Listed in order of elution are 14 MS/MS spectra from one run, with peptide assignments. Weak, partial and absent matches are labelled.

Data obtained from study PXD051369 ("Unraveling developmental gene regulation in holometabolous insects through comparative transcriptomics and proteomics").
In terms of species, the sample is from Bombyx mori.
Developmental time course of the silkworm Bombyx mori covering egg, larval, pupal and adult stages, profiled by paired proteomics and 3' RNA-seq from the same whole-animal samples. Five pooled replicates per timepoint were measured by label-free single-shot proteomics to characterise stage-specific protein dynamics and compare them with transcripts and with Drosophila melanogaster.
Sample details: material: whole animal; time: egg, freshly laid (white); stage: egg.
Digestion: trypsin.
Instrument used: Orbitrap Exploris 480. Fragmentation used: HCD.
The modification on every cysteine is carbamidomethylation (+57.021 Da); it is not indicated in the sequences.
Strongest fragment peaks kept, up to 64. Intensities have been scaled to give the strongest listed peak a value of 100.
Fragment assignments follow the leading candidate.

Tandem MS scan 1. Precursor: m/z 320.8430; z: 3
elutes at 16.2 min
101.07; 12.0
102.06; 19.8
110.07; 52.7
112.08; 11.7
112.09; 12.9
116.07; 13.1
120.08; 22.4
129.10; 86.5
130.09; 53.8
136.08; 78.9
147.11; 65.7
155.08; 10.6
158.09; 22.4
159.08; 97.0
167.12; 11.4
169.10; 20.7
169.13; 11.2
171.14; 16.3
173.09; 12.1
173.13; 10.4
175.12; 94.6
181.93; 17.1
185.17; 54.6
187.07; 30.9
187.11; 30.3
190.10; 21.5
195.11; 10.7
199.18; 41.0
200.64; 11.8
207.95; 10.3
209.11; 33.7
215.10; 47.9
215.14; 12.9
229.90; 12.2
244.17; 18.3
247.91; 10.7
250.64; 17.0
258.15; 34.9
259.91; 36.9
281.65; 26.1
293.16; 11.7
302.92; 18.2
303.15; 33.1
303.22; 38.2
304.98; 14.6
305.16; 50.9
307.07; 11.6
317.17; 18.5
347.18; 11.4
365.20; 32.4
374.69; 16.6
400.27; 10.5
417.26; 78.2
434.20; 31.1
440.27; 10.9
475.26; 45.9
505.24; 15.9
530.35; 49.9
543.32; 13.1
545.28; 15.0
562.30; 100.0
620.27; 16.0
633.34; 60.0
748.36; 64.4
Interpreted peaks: 175.12 = y1 +R; 303.22 = y2 +K; 400.27 = y3 +P; 200.64 = y3(2+); 258.15 = y4(2+) +D; 173.09 = b3(2+) +TDK; 158.09 = y1-17; 215.10 = b4-17(2+); 112.09 = Imm-R-17
Possible identities: {"TDKTDPKR": 0.45, "other": 0.55}

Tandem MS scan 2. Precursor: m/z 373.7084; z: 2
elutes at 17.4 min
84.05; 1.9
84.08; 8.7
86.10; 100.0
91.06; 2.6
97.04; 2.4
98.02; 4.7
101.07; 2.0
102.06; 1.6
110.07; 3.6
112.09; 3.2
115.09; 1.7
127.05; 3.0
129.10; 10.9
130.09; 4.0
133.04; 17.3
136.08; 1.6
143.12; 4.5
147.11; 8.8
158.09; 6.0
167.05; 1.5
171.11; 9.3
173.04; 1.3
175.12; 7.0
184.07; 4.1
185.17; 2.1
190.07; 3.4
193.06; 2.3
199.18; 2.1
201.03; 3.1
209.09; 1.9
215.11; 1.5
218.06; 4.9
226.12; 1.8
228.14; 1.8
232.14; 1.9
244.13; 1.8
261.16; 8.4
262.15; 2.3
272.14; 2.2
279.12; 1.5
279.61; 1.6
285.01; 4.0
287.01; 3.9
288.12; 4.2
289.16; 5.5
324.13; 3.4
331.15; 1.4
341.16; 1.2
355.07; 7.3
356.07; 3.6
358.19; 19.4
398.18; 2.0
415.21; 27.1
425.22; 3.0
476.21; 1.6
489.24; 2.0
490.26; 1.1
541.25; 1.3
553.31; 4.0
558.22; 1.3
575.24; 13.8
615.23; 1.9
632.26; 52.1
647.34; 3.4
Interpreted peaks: 147.11 = y1 +K; 261.16 = y2 +N; 647.34 = y6; 130.09 = y1-17; 244.13 = y2-17; 129.10 = a2; 84.05 = Imm-E-18; 84.08 = Imm-K-17; 102.06 = Imm-E
Possible identities: {"VGETVNK": 0.45, "other": 0.55}

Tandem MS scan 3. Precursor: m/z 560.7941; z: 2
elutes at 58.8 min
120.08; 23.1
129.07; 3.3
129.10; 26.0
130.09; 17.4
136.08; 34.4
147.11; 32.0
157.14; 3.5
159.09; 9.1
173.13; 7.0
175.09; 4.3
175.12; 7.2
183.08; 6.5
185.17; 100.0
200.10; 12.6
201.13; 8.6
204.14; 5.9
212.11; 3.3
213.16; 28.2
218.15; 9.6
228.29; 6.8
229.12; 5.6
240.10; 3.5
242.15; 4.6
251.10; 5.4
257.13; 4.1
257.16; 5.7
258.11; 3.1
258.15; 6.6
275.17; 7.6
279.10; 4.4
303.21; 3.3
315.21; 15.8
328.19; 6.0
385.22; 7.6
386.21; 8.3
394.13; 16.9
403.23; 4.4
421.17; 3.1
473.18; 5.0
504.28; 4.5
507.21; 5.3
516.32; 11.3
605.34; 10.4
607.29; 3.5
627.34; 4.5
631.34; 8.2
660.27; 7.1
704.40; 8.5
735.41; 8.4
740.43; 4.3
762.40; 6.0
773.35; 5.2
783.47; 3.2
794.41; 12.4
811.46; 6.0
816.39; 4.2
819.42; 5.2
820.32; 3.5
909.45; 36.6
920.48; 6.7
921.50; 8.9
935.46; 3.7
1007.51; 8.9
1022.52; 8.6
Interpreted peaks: 175.12 = y1 +R; 504.28 = y4 +ELS; 605.34 = y5 +T; 704.40 = y6 +V; 819.42 = y7 +D; 920.48 = y8 +T; 1007.51 = y9 +S; 201.13 = b2 +LS; 173.13 = a2
Possible identities: {"LSTDVTELSR": 0.90}
Another precursor seems to contribute: VLDYDLQQK (2+, m/z 561.30): 147.11 = y1; 213.16 = b2; 275.17 = y2; 328.19 = b3; 403.23 = y3; 631.34 = y5; 794.41 = y6; 1022.52 = y8

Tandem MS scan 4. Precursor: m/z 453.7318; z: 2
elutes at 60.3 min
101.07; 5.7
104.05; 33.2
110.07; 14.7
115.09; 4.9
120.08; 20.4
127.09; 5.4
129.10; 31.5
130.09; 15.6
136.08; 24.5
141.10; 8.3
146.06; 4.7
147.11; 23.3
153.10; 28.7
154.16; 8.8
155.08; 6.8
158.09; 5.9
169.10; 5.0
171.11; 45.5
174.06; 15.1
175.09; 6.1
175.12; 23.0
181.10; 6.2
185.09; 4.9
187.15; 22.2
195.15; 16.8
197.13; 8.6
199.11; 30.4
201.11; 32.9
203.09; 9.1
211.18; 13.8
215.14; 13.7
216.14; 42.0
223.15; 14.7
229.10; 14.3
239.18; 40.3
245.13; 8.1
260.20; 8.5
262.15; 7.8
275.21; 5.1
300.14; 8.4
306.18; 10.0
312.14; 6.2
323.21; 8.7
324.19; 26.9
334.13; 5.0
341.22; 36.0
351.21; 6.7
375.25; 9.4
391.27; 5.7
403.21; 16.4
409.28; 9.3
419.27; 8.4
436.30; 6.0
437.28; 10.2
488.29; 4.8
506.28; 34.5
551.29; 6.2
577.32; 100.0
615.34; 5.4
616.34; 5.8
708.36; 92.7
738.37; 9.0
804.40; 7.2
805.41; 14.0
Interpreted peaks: 175.12 = y1 +R; 262.15 = y2 +S; 506.28 = y4 +ML; 577.32 = y5 +A; 708.36 = y6 +M; 805.41 = y7 +P; 403.21 = y7(2+); 199.11 = b2 +TP; 158.09 = y1-17; 245.13 = y2-17; 181.10 = b2-18; 312.14 = b3-18; 171.11 = a2; 300.14 = internal PMA; 334.13 = internal MAM; 104.05 = Imm-M
Possible identities: {"TPMAMLSR": 0.99}

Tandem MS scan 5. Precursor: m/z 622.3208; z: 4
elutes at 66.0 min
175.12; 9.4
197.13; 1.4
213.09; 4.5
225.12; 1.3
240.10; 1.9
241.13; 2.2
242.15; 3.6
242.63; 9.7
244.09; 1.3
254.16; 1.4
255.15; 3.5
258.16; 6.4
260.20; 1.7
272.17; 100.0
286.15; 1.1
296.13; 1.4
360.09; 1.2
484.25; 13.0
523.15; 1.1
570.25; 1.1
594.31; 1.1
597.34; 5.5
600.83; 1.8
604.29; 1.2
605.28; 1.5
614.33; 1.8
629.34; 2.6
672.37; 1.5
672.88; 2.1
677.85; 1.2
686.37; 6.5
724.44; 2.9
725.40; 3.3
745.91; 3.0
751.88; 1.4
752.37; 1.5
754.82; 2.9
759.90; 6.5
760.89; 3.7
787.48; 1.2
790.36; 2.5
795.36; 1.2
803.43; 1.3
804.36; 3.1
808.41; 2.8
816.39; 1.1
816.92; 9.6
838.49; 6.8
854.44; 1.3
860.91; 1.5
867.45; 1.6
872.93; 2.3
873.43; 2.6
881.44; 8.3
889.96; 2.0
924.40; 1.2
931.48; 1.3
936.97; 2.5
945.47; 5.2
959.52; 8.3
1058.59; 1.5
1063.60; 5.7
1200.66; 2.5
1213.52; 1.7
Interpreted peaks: -
Possible identities: unknown

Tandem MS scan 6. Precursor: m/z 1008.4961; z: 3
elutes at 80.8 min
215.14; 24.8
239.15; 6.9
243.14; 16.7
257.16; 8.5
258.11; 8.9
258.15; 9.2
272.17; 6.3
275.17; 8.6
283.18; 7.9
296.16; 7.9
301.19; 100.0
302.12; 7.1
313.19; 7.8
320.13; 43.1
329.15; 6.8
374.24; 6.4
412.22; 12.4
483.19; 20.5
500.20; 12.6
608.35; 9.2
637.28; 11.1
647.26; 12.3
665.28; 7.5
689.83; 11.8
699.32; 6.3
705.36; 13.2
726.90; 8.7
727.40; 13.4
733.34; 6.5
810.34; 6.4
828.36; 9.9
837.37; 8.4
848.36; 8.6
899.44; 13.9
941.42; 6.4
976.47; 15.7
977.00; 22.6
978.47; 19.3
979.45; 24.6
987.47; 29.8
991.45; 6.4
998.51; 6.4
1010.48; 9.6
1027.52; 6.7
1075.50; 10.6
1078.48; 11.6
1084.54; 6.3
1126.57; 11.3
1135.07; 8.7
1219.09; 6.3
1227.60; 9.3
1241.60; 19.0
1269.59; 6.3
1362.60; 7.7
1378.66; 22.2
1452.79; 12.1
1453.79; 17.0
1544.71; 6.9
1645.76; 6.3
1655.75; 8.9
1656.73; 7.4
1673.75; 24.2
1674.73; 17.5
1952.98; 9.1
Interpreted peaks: 275.17 = y2 +QK; 374.24 = y3 +V; 608.35 = y5 +SF; 1452.79 = y12; 726.90 = y12(2+); 243.14 = b2 +EL; 1078.48 = b20(2+); 257.16 = y2-18; 258.15 = y2-17; 296.16 = b3-18; 215.14 = a2; 727.40 = y12(2+) 13C; 1453.79 = y12 13C
Possible identities: {"ELAQEGQTNTPSAEDPVNHHFISFVQK": 0.90}

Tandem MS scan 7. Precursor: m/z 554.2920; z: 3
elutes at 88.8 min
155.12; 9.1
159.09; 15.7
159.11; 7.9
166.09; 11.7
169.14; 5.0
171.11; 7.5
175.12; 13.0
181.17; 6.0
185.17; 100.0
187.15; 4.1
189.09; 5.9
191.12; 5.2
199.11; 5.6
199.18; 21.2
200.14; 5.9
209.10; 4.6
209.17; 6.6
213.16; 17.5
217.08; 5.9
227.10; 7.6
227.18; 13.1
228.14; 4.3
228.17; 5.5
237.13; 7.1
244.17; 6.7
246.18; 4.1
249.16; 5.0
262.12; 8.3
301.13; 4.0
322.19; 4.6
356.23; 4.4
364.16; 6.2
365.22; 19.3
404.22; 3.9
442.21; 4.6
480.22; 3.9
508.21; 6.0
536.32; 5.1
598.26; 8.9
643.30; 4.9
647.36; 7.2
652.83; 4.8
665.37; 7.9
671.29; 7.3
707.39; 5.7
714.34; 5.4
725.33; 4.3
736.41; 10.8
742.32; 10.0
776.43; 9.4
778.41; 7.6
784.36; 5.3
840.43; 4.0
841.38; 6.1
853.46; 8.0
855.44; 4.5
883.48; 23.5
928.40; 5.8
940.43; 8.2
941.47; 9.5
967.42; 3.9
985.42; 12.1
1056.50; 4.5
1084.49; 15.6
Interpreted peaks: 166.09 = y1 +F; 237.13 = y2 +A; 365.22 = y3 +K; 707.39 = y6 +WGV; 652.83 = y11(2+); 213.16 = b2 +VI; 185.17 = a2; 356.23 = internal GVKA; 364.16 = internal PEH; 598.26 = internal PEHYA; 159.09 = Imm-W
Possible identities: {"VIGSPEHYAWGVKAF": 0.99}

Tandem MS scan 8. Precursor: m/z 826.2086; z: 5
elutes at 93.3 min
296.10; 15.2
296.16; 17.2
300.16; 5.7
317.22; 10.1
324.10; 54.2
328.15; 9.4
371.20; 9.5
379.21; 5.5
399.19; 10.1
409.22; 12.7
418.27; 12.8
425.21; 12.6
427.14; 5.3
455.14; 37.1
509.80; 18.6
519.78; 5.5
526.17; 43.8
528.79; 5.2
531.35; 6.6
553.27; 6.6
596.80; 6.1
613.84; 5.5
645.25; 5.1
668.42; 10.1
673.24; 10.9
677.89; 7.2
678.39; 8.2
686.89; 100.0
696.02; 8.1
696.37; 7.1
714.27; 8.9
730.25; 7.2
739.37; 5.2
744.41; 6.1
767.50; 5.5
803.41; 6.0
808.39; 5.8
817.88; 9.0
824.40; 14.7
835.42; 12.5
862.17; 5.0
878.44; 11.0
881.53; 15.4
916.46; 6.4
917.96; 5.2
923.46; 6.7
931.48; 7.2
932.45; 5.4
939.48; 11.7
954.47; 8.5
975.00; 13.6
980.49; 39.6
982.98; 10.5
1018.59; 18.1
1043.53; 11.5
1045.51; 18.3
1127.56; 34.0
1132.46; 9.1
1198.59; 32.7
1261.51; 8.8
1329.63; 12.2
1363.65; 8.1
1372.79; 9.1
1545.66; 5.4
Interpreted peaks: 317.22 = y3 +VAK; 418.27 = y4 +T; 531.35 = y5 +L; 668.42 = y6 +H; 881.53 = y8 +NV; 1018.59 = y9 +H; 509.80 = y9(2+); 1372.79 = y13; 686.89 = y13(2+); 744.41 = y14(2+) +D; 939.48 = y18(2+); 975.00 = y19(2+) +A; 1043.53 = y20(2+) +H; 696.02 = y20(3+); 835.42 = y24(3+); 878.44 = y25(3+) +E; 677.89 = y13-18(2+); 678.39 = y13-17(2+); 296.16 = b3-18; 425.21 = b4-18; 553.27 = b5-18; 803.41 = b7-18; 931.48 = b8-18; 932.45 = b8-17; 1045.51 = b9-18; 596.80 = b10-18(2+); 1363.65 = b12-18; 739.37 = b13-17(2+); 371.20 = internal LEQ; 379.21 = internal QIH; 409.22 = internal SLHA
Possible identities: {"EALEQIHQNFGNLESMSLHASTSDDPGSIHNVHLTVAK": 0.90}

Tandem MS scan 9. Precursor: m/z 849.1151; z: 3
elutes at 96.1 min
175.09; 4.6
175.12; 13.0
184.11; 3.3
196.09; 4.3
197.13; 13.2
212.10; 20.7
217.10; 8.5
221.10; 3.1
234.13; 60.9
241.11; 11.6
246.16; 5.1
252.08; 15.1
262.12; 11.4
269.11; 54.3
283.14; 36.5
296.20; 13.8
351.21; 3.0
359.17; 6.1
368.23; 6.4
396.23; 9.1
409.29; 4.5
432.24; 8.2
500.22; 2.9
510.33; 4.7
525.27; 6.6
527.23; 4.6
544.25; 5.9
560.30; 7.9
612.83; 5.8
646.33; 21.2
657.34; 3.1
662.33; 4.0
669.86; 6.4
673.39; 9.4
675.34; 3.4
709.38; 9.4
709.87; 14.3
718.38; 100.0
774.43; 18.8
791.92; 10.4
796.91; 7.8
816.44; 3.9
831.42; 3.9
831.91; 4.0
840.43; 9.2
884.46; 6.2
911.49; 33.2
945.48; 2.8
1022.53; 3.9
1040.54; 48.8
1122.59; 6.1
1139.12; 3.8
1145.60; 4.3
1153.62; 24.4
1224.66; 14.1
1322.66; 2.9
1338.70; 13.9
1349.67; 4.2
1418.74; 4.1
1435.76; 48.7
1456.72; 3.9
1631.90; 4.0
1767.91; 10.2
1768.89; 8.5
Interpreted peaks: 646.33 = y5; 816.44 = y7 +GI; 945.48 = y8 +E; 1145.60 = y10 +SI; 1456.72 = y13 +SSH; 1767.91 = y16 +PTI; 884.46 = y16(2+); 1139.12 = y21(2+); 269.11 = b2 +MH; 241.11 = a2; 296.20 = internal PVV; 409.29 = internal PVVL; 500.22 = internal PCIE; 510.33 = internal PVVLT
Possible identities: {"MHPVVLTPTISSHSIEGIPCIEK": 0.90}

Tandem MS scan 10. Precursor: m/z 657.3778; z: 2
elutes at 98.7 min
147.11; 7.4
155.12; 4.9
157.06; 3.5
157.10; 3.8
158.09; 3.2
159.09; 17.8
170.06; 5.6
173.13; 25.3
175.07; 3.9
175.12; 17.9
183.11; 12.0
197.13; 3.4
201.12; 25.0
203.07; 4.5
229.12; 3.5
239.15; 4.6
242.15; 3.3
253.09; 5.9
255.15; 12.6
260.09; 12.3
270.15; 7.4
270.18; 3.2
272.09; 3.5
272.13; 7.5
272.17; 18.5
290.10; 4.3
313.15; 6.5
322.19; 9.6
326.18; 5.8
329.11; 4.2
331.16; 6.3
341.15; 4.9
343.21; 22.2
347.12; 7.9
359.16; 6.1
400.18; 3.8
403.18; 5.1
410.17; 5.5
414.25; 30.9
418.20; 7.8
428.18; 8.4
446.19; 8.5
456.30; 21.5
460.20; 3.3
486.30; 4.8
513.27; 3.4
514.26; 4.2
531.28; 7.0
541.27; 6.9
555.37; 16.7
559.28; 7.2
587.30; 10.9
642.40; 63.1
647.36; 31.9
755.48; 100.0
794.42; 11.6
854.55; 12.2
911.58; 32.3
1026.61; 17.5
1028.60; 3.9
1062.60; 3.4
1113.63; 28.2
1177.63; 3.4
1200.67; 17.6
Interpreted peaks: 175.12 = y1 +R; 272.17 = y2 +P; 343.21 = y3 +A; 456.30 = y4 +I; 555.37 = y5 +V; 642.40 = y6 +S; 755.48 = y7 +L; 854.55 = y8 +V; 911.58 = y9 +G; 1026.61 = y10 +D; 1113.63 = y11 +S; 1200.67 = y12 +S; 201.12 = b2 +LS; 403.18 = b4 +SD; 460.20 = b5 +G; 559.28 = b6 +V; 158.09 = y1-17; 255.15 = y2-17; 326.18 = y3-17; 183.11 = b2-18; 270.15 = b3-18; 541.27 = b6-18; 173.13 = a2; 531.28 = a6; 157.06 = internal SS-18; 157.10 = internal GV; 175.07 = internal SS; 203.07 = internal SD; 260.09 = internal SDG; 270.18 = internal GVL; 272.09 = internal SSD-18; 272.13 = internal DGV; 290.10 = internal SSD; 347.12 = internal SSDG; 359.16 = internal SDGV
Possible identities: {"LSSDGVLSVIAPR": 0.99}

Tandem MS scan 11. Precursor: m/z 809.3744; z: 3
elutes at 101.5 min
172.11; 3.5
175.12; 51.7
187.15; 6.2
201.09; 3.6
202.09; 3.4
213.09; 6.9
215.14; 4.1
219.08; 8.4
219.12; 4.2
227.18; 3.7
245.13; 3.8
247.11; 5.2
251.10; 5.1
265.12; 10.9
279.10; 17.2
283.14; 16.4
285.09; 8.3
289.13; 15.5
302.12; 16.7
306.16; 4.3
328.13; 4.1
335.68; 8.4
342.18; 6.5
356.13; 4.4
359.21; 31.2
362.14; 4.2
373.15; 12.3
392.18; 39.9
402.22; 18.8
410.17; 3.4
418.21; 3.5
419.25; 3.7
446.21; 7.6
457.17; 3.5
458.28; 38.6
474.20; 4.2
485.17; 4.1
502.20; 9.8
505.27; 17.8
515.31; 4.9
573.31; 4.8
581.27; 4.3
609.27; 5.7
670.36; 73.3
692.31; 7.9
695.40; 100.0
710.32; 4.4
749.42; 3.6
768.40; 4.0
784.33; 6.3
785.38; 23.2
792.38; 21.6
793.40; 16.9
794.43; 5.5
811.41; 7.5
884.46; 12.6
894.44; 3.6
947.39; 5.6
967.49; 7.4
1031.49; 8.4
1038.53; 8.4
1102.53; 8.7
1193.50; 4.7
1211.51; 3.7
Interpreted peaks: 175.12 = y1 +R; 359.21 = y3 +PS; 458.28 = y4 +V; 573.31 = y5 +D; 670.36 = y6 +P; 335.68 = y6(2+); 785.38 = y7 +D; 884.46 = y8 +V; 1031.49 = y9 +M(ox); 1102.53 = y10 +A; 302.12 = b2 +WD; 373.15 = b3 +A; 502.20 = b4 +E; 784.33 = b7 +PGQ; 947.39 = b8 +Y; 1211.51 = b10 +YT; 342.18 = y3-17; 967.49 = y9-64; 1038.53 = y10-64; 1193.50 = b10-18; 187.15 = internal TL-28; 201.09 = internal AE; 213.09 = internal DP; 215.14 = internal TL; 219.08 = internal AM(ox); 219.12 = internal M(ox)V-28; 247.11 = internal M(ox)V; 265.12 = internal YT; 283.14 = internal PGQ; 362.14 = internal M(ox)VD; 446.21 = internal PGQY; 609.27 = internal PGQYY; 710.32 = internal PGQYYT
Possible identities: {"WDAEPGQYYTLAM(ox)VDPDVPSR": 0.99}

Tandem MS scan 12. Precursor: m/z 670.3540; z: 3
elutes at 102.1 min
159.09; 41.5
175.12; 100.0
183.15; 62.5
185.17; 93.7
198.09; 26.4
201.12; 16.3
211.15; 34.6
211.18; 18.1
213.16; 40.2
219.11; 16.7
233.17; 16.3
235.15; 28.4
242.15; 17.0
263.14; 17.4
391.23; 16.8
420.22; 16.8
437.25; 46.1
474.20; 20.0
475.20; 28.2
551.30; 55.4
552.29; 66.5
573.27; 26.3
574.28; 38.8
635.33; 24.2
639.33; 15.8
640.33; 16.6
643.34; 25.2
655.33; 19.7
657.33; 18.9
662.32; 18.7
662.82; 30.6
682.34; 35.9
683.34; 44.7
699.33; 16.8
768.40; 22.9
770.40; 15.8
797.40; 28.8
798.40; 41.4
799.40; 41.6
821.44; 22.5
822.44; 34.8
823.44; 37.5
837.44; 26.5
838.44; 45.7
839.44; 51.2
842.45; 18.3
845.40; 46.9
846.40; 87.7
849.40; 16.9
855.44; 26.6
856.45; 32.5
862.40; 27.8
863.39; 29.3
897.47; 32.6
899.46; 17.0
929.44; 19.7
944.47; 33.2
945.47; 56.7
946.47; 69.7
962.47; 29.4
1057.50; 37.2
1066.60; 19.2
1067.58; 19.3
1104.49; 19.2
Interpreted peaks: 175.12 = y1 +R; 437.25 = y3 +YV; 551.30 = y4 +N; 682.34 = y5 +M; 845.40 = y6 +Y; 944.47 = y7 +V; 213.16 = b2 +IV; 655.33 = b6; 855.44 = b8 +LS; 837.44 = b8-18; 185.17 = a2
Possible identities: {"IVSM(ox)HALSPIVYMNYVR": 0.99}

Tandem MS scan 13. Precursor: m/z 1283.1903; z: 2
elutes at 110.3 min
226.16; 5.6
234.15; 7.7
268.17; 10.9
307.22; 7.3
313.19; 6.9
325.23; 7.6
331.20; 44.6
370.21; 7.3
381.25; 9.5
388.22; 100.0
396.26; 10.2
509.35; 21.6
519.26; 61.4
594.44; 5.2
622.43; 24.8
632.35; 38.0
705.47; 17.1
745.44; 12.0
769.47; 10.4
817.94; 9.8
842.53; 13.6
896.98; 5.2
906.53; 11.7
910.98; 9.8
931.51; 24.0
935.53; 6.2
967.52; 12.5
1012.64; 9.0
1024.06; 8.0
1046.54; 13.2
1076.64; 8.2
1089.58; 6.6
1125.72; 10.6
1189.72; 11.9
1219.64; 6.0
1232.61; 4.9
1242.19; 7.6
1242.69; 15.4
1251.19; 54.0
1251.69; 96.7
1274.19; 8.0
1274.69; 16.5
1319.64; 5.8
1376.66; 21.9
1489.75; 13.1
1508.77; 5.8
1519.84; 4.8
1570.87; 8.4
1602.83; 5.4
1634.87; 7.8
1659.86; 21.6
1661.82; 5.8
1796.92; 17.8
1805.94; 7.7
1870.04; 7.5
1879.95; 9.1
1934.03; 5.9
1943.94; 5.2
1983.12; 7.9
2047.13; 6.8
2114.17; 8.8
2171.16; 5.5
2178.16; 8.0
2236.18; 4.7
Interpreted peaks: 234.15 = y2 +SK; 331.20 = y3 +P; 388.22 = y4 +G; 519.26 = y5 +M; 632.35 = y6 +L; 931.51 = y8 +WL; 1046.54 = y9 +D; 1232.61 = y11 +AD; 1319.64 = y12 +S; 1376.66 = y13 +G; 1489.75 = y14 +L; 1602.83 = y15 +L; 1659.86 = y16 +G; 1796.92 = y17 +H; 1943.94 = y18 +M(ox); 226.16 = b2 +KP; 325.23 = b3 +V; 396.26 = b4 +A; 509.35 = b5 +L; 622.43 = b6 +L; 769.47 = b7 +M(ox); 906.53 = b8 +H; 1076.64 = b10 +GL; 1189.72 = b11 +L; 1519.84 = b15; 1634.87 = b16 +D; 817.94 = b16(2+); 910.98 = b17(2+) +W; 1934.03 = b18 +L; 967.52 = b18(2+); 2047.13 = b19 +L; 1024.06 = b19(2+); 2178.16 = b20 +M; 1089.58 = b20(2+); 313.19 = y3-18; 370.21 = y4-18; 1879.95 = y18-64; 307.22 = b3-18; 705.47 = b7-64; 842.53 = b8-64; 1012.64 = b10-64; 1125.72 = b11-64; 1570.87 = b16-64; 1870.04 = b18-64; 1983.12 = b19-64; 2114.17 = b20-64; 594.44 = a6; 1251.19 = precursor-64(2+); 1274.19 = precursor-18(2+); 1274.69 = precursor-17(2+); 268.17 = internal PVA; 381.25 = internal PVAL; 1251.69 = precursor-64(2+) 13C
Possible identities: {"KPVALLM(ox)HGLLGSADDWLLMGPSK": 0.99}

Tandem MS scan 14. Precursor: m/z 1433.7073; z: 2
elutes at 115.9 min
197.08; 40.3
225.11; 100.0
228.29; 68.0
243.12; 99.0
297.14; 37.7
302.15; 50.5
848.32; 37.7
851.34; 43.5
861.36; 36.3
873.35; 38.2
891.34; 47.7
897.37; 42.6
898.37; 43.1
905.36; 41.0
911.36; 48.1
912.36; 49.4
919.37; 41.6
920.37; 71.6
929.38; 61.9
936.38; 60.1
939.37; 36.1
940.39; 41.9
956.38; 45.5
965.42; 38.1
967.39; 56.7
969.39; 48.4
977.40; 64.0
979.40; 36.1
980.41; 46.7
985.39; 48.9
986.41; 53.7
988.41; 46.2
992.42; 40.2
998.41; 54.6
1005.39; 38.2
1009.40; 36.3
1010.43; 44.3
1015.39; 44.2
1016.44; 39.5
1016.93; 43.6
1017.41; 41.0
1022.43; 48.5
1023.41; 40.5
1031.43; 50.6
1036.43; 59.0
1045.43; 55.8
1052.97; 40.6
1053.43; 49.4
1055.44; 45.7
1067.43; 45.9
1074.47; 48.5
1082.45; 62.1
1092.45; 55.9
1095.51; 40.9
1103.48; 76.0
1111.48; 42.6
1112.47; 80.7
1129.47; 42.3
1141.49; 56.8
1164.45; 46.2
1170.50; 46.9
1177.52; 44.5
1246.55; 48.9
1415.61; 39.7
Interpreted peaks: -
Possible identities: no confident match